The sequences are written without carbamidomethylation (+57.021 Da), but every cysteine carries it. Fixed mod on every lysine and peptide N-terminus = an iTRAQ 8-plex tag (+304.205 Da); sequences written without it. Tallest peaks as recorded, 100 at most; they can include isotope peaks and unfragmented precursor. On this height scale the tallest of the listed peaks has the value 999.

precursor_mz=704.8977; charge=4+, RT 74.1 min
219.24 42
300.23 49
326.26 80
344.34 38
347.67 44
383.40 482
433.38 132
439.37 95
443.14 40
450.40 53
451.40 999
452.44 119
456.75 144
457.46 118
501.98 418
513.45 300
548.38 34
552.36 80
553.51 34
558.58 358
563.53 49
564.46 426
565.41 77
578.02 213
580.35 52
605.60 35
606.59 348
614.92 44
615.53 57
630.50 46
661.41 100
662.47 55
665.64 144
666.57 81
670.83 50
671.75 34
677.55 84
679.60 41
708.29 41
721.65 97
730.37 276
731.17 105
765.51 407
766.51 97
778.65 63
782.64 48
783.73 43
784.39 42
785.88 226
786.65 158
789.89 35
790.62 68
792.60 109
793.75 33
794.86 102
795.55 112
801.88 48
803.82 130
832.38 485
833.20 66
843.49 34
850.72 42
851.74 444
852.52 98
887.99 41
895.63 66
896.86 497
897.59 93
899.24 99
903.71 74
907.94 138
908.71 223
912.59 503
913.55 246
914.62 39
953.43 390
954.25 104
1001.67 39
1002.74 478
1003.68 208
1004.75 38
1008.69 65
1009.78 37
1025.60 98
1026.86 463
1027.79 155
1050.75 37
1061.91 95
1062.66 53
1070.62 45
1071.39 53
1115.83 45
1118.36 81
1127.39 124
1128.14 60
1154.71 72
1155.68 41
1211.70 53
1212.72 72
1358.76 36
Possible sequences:
1) QM[Oxidation]NAFLEGFTELLPIDLIK, confident
Modified residues: oxidation on M2 | Theoretical neutral mass: 2815.5655 Da | Explained intensity: 72% | Bonds covered: 15 of 18 | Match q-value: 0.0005 | Protein: HECT-type E3 ubiquitin transferase (Nedd4l, A0A0G2JUY1) | Residues: 1069-1087 | Measured neutral mass: 2815.562 Da | Order not fixed by the main ion series: N3-A4, E11-L12, P14-I15
Labelled peaks: y1 (451.40), y2 (564.46), y3 (677.55), y4 (792.60), y6 (1002.74), y6^2 (501.98), y7 (1115.83), y7^2 (558.58), y9^2 (679.60), y11^2 (803.82), y12^2 (832.38), y13^2 (896.86), y14^2 (953.43), y15^2 (1026.86), b1 (433.38), b2 (580.35), b4 (765.51), b4^2 (383.40), b5 (912.59), b6 (1025.60), b6^2 (513.45), b7 (1154.71), b7^2 (578.02), b8 (1211.70), b8^2 (606.59), b9 (1358.76), b12^2 (851.74), b13^2 (907.94), b16^2 (1070.62), b17^2 (1127.39), b11-H2O^2 (785.88), b13-H2O^2 (899.24), b17-H2O^2 (1118.36), a2 (552.36), b10^2 or y10^2 (730.37), b11^2 or y11-H2O^2 (794.86), y1 iso1 (452.44), y2 iso1 (565.41), b4 iso1 (766.51), y4 iso1 (793.75), b5 iso1 (913.55), y6 iso1 (1003.68), b7 iso1 (1155.68)

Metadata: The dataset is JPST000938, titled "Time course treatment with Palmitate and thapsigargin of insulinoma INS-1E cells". Derived from Rattus rattus. Conditions of this sample: material: INS-1E insulinoma cells; strain: INS-1E. Digestion of the proteins employed trypsin. MS2 spectra: CID, acquired on LTQ Orbitrap Velos. The fragment scans are low resolution (about ±0.5 m/z).